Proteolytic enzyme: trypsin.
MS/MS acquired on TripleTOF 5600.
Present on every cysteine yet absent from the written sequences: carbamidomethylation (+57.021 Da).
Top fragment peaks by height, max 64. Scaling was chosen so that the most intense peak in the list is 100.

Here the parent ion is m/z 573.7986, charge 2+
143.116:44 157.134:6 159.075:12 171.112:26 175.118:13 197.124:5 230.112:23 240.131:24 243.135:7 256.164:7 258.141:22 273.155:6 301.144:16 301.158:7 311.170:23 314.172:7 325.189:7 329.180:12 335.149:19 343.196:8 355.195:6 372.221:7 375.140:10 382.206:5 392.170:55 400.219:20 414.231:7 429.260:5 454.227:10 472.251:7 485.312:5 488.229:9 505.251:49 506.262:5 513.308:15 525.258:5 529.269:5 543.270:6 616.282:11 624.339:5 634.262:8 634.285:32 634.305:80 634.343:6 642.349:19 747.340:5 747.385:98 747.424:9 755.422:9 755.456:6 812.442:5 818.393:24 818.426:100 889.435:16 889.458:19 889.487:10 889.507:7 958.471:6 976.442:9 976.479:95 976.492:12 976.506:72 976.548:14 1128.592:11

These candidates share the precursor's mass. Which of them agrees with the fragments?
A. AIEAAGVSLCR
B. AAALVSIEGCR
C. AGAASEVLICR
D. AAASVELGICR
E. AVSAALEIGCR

Option E, AVSAALEIGCR. In terms of matched b and y ions, the counts are 5 for A, 7 for B, 3 for C, 8 for D and 17 for E.

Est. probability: 0.99
Peak labels: y7 (818.426), y6 (747.385), y5 (634.305), y3 (392.170), y4 (505.251), a2 (143.116), b2 (171.112), b3-H2O (240.131), b4-H2O (311.170), internal SAA (230.112), b3 (258.141), b5 (400.219), b7 (642.349), y8 (889.458), y2 (335.149), b6 (513.308), y1 (175.118), b4 (329.180), y9 (976.492), internal SA (159.075), y5-H2O (616.282), y3-NH3 (375.140), y4-NH3 (488.229), b8 (755.422), internal SAAL (343.196), internal LE (243.135), internal ALE (314.172), internal AAL (256.164), a5 (372.221), y9-H2O (958.471), b5-H2O (382.206), y10-H2O++ (529.269), b7-H2O (624.339), b9 (812.442)